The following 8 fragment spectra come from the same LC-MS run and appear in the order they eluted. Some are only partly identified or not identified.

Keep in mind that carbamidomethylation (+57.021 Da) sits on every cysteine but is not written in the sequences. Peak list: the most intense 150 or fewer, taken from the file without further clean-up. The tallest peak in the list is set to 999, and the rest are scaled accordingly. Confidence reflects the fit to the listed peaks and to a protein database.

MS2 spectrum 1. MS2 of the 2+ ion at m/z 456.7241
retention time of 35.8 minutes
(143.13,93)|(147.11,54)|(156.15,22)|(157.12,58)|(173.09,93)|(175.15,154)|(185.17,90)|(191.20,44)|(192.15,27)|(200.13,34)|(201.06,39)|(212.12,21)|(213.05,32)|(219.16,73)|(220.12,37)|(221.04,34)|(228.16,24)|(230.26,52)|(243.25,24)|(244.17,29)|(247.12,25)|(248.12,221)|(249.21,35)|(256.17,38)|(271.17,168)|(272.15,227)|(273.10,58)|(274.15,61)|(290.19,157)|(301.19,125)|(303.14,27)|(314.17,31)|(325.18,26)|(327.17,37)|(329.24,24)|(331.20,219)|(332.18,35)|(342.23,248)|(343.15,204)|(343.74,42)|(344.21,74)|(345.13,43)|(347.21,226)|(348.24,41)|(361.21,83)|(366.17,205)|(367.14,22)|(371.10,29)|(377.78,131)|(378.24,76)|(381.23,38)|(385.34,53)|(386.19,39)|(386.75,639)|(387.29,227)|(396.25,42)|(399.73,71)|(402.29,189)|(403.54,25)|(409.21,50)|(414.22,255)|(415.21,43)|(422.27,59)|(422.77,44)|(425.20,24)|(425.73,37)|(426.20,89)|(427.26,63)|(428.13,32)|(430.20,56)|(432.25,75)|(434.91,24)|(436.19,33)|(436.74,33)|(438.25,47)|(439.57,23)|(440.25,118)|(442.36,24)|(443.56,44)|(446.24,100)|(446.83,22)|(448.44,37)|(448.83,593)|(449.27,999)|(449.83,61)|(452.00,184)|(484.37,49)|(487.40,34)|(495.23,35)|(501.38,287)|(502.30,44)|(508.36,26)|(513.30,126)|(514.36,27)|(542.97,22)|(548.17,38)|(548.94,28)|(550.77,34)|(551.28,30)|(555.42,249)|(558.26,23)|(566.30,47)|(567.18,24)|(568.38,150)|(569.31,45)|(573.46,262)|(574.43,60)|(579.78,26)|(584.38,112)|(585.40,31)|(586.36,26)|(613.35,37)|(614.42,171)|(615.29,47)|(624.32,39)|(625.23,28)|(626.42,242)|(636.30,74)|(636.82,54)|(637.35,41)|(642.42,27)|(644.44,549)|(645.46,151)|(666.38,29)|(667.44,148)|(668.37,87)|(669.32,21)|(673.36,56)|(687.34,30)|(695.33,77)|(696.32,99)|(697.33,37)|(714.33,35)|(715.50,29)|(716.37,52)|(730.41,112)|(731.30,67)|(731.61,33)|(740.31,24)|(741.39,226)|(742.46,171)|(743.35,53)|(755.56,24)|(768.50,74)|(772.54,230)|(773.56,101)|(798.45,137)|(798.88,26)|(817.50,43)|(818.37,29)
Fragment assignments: no ion series assigned
Suggested sequence: unassigned

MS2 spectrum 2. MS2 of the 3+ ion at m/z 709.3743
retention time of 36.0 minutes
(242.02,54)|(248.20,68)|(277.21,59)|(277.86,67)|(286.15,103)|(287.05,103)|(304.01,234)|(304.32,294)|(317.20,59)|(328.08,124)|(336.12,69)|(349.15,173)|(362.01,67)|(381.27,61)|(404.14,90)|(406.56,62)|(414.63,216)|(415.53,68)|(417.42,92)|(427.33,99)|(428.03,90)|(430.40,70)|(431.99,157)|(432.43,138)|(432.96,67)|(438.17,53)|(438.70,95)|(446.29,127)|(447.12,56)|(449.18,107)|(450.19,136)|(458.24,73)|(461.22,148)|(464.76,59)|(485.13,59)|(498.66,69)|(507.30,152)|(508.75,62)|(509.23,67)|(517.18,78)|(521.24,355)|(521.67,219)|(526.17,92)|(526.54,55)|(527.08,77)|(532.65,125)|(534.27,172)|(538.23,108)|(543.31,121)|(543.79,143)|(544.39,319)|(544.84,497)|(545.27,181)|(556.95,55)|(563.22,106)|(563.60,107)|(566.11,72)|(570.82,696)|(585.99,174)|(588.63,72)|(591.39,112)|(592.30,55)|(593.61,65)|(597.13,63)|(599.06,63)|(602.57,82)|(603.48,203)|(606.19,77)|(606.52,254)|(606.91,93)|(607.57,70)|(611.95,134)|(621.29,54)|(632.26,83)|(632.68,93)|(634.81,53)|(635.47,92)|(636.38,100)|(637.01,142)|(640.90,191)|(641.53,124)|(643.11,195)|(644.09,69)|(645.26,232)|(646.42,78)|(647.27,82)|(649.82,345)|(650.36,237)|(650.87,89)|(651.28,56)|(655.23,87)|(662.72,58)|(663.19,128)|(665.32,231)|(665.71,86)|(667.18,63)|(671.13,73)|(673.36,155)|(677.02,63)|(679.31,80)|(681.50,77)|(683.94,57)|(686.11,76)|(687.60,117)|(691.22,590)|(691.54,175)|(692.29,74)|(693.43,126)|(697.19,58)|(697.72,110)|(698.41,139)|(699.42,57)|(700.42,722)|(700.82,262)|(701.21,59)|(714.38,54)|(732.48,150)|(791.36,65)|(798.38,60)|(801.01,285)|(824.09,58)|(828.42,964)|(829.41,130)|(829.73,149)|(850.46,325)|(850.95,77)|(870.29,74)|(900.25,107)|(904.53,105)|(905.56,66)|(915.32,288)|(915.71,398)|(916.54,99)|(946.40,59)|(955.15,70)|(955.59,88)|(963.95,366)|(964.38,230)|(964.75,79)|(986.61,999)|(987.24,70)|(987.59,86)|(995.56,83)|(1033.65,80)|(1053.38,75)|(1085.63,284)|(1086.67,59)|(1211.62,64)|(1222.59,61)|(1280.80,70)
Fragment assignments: no ion series assigned
Suggested sequence: unknown

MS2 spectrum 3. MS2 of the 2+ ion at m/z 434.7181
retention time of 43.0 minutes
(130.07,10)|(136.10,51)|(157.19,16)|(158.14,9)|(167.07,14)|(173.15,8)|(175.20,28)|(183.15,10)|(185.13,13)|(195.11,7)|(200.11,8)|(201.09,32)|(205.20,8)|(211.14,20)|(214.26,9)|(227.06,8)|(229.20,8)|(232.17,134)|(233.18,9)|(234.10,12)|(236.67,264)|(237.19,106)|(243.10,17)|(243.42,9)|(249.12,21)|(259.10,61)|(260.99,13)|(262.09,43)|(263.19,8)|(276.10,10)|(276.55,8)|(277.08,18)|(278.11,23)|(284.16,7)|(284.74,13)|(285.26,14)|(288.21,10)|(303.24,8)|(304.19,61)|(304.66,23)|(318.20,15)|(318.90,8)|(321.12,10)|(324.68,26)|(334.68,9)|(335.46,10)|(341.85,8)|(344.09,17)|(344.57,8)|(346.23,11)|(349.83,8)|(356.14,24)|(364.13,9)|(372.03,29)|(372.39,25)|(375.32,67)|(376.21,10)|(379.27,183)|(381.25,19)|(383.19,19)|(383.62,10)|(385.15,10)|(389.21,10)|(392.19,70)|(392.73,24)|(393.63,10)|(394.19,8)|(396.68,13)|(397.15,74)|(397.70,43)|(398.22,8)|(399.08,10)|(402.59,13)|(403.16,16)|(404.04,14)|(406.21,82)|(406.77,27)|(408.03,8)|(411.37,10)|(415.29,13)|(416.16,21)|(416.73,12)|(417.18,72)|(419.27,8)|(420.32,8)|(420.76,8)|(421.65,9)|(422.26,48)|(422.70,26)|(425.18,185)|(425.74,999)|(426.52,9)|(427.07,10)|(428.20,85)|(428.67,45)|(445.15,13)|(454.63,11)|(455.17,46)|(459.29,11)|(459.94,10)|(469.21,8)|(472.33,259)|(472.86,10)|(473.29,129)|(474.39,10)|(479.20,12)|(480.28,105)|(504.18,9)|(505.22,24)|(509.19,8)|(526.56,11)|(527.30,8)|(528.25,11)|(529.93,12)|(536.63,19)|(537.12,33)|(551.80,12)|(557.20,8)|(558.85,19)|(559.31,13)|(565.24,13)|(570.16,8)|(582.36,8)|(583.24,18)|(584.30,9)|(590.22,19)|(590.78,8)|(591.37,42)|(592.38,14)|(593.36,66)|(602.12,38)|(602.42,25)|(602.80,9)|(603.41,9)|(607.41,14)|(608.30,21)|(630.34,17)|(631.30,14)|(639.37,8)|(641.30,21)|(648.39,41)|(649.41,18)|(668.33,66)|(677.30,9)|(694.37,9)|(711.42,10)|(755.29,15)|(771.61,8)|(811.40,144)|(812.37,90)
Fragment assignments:
136.10: immonium Y
175.20: y1
201.09: b2
232.17: y2
392.19: y3
425.74: prec-18^2
505.22: y4
668.33: y5
Suggested sequence: ISYLCGR (confidence 90%)

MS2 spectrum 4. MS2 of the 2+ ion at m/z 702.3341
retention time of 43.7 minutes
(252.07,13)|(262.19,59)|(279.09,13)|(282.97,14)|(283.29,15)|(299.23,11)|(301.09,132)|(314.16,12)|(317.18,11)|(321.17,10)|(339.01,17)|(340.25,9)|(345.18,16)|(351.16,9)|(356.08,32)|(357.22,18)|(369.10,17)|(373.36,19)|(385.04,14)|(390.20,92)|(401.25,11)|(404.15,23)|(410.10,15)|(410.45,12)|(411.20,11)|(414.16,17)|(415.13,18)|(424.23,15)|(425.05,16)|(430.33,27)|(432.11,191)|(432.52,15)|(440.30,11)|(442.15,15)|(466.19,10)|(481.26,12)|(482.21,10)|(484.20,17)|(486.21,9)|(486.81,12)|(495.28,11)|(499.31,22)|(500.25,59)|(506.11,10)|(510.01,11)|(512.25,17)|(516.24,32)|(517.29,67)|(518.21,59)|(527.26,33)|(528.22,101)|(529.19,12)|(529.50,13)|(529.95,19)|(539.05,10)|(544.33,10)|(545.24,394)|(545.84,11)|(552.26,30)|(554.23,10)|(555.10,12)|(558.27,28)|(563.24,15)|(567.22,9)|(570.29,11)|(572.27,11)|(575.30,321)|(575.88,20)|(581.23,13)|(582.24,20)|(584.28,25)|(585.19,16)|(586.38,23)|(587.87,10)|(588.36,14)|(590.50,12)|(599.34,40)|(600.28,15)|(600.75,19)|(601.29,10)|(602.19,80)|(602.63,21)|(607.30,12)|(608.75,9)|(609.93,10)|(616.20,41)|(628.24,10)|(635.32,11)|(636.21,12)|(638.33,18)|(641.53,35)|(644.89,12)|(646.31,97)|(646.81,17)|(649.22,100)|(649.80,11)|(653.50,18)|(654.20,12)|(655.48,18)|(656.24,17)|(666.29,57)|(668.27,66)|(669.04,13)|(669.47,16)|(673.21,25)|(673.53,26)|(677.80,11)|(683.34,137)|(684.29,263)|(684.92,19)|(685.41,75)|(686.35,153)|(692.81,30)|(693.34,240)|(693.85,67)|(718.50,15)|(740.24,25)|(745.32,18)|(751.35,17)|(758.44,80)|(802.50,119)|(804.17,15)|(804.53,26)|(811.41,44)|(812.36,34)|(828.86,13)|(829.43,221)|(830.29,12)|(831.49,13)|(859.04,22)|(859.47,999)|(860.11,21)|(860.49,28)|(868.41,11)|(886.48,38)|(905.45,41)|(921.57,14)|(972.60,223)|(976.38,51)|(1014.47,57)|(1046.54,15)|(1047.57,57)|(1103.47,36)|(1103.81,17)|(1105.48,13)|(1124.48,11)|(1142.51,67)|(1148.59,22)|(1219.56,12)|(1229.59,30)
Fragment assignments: no ion series assigned
Suggested sequence: no confident match

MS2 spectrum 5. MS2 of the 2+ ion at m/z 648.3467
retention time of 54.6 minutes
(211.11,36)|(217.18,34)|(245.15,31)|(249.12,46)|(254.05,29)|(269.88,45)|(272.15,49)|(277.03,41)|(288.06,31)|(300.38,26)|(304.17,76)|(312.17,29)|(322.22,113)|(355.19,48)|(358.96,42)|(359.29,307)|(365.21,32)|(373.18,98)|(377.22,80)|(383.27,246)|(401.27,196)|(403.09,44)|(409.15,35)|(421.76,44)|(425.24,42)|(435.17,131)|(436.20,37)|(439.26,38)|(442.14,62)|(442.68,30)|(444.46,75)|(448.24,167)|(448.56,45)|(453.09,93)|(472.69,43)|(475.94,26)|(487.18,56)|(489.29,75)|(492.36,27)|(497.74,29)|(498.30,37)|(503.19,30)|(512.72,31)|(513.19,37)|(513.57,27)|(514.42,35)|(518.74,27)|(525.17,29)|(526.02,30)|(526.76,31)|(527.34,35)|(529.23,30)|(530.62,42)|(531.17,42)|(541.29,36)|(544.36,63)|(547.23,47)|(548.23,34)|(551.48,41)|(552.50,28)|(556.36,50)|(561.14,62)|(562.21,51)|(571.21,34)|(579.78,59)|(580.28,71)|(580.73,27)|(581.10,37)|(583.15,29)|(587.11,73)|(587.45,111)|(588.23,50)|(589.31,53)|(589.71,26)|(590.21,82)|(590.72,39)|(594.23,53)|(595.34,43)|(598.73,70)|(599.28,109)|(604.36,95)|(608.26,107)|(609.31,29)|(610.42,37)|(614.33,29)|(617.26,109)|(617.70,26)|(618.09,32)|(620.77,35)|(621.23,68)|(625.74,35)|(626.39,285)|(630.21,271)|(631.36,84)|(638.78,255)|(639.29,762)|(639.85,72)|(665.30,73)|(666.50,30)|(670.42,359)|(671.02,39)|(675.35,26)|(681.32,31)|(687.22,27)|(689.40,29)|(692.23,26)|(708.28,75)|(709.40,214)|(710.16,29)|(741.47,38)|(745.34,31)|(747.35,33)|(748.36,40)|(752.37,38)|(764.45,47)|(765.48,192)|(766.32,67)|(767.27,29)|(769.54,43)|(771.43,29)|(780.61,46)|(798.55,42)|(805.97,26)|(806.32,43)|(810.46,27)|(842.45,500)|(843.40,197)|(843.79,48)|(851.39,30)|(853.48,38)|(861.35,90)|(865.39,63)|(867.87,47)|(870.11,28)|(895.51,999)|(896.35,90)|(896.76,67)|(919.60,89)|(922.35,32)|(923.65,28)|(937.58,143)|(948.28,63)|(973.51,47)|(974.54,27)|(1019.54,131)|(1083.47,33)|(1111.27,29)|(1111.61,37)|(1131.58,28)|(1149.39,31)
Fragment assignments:
245.15: y2-17
272.15: b3
359.29: y3
373.18: a4
383.27: b4-18
401.27: b4
448.24: y9^2
498.30: b5
626.39: b7
639.29: prec-18^2
670.42: y6
741.47: y7
798.55: y8
895.51: y9
896.35: y9 M+1
919.60: b10-18
937.58: b10
1111.61: y11
Suggested sequence: LASEPGAPTLPSR (confidence 95%)

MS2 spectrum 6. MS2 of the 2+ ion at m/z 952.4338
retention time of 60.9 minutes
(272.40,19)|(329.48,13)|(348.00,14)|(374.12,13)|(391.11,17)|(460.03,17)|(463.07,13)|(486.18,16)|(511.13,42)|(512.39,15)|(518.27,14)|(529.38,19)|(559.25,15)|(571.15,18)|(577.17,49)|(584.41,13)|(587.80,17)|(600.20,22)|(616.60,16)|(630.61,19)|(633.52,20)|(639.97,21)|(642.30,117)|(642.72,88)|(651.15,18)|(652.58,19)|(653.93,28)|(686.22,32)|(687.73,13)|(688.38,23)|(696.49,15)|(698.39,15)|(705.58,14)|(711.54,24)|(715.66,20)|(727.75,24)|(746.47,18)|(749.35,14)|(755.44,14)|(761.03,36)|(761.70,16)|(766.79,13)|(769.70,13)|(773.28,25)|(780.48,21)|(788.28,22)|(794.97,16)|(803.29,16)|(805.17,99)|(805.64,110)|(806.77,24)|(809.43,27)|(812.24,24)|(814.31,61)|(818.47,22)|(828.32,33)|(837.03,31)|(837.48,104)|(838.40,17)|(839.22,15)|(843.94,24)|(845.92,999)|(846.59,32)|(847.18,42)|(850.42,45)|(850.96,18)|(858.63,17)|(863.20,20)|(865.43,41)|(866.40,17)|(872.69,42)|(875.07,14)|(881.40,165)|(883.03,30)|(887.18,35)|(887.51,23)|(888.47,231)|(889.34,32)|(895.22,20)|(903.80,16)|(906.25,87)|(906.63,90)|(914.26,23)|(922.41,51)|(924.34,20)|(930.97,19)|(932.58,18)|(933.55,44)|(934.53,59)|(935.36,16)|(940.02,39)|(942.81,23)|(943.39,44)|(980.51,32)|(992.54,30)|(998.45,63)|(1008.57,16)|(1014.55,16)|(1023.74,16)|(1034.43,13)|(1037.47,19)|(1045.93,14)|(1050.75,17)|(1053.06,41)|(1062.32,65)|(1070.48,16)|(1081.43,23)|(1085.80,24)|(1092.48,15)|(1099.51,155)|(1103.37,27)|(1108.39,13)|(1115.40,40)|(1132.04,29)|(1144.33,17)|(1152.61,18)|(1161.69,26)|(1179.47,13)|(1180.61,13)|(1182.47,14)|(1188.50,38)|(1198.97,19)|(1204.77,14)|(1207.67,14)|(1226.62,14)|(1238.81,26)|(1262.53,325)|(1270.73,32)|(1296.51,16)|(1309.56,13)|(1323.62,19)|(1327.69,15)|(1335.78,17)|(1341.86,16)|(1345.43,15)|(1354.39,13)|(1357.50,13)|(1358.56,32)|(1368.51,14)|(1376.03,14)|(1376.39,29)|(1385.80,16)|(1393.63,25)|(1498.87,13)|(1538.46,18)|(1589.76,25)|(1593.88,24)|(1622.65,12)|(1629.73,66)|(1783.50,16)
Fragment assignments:
577.17: y5
642.30: b7
805.64: y7
806.77: y7 M+1
845.92: y16^2
881.40: b10-18 or y17^2
888.47: y8-18
906.63: y8
943.39: prec-18^2
980.51: b11-18
998.45: b11
1081.43: b12-18
1099.51: b12
1262.53: y12
1593.88: y15
1629.73: b17
Suggested sequence: AAAPPSM[Oxidation]P[Oxidation]SGVTPMNGMQK (confidence 80%)

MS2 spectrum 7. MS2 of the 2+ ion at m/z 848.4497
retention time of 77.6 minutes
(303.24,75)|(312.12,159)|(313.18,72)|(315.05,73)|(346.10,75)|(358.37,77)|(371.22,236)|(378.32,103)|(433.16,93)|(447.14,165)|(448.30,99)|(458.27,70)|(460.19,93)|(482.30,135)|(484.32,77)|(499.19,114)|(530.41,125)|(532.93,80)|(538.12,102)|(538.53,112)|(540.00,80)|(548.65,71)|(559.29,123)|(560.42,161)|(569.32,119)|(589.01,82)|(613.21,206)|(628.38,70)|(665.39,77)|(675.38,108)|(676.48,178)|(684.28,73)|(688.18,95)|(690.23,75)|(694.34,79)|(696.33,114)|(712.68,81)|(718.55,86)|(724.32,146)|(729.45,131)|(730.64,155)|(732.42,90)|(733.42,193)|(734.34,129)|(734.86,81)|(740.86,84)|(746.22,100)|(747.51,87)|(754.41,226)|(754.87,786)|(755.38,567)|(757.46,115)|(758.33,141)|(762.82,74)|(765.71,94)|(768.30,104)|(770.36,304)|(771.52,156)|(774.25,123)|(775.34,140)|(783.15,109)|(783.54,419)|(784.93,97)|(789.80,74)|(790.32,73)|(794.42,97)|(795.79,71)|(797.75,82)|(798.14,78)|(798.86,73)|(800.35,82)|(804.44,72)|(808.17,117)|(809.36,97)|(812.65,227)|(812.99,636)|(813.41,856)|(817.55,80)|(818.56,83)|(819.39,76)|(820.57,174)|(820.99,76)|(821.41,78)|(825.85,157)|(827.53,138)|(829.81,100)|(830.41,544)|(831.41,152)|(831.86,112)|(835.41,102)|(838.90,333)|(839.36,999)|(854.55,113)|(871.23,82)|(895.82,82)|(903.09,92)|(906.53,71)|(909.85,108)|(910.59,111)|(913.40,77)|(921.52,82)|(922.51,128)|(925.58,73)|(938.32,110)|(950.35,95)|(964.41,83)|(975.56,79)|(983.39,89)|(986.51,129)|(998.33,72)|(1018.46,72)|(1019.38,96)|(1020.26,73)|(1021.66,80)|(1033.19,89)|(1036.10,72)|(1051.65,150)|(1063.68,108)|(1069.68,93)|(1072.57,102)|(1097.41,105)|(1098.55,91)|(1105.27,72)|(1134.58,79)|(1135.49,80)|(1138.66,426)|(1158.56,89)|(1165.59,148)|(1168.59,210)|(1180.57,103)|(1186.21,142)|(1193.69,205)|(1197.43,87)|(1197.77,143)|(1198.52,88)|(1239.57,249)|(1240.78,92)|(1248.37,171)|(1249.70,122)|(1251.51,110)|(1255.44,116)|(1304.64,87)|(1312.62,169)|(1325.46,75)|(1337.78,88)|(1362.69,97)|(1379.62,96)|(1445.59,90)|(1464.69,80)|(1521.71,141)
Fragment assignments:
371.22: y3
484.32: y4
613.21: y5
684.28: y14^2
783.54: y7
839.36: prec-18^2
854.55: y8
913.40: b11
925.58: y9
1168.59: y12
1239.57: y13
1325.46: b15
1521.71: b17
Suggested sequence: LASGQAGGEAAGLELPVR (confidence 40%)

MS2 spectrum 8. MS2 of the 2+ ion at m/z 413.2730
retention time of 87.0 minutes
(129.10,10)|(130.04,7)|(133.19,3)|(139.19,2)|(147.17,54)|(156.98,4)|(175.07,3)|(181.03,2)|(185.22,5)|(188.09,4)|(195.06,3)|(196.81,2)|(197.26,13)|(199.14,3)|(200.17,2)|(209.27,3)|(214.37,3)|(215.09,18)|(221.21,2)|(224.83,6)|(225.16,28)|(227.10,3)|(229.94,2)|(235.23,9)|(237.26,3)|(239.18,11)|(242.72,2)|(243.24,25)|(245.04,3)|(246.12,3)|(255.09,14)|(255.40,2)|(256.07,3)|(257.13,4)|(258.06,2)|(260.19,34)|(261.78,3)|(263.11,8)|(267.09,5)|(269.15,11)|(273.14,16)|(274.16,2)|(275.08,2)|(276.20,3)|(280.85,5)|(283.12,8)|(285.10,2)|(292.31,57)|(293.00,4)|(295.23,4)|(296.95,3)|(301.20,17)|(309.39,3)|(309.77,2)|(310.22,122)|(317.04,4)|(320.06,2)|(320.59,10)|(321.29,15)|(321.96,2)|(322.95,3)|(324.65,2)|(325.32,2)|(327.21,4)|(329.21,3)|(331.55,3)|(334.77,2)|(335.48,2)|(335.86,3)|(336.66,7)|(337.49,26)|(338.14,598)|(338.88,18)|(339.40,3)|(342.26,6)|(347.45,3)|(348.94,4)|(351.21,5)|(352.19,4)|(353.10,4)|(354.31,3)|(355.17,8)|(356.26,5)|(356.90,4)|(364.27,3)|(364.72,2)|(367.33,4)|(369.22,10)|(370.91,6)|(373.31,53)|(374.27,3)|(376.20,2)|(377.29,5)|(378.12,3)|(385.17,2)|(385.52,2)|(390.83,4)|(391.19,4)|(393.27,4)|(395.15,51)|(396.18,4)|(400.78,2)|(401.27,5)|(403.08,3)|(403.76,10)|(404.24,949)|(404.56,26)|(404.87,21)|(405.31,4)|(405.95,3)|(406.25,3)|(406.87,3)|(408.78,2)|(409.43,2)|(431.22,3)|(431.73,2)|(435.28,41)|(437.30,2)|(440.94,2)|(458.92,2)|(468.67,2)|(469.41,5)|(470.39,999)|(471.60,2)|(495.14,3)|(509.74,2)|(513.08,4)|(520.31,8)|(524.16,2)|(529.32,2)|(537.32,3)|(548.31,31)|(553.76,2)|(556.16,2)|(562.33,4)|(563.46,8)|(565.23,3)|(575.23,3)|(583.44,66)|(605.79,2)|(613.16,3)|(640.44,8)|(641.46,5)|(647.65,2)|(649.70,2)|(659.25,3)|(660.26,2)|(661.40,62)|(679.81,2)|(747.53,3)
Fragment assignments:
147.17: y1
225.16: b2-18
260.19: y2
292.31: y5^2
338.14: b3-18
373.31: y3
374.27: y3 M+1
404.24: prec-18^2
435.28: b4-18
470.39: y4
548.31: b5-18
583.44: y5
661.40: b6-18
Suggested sequence: ELLPLLK (confidence 90%)

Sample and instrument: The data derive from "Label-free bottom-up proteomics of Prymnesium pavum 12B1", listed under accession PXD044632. The sample is from Prymnesium parvum. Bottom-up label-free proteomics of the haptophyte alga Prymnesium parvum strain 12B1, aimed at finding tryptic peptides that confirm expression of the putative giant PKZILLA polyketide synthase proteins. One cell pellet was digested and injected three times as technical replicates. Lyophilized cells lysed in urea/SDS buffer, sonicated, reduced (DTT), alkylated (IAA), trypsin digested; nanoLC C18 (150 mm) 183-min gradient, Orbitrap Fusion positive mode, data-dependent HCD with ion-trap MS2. The sample: strain: 12B1; material: lyophilized cell pellet; extract: tryptic peptides (urea/SDS lysate). Digestion of the proteins employed trypsin. Peptides were fragmented with CID and the spectra were recorded on Orbitrap Fusion. Fragment masses are of low resolution, good to about 0.5 m/z.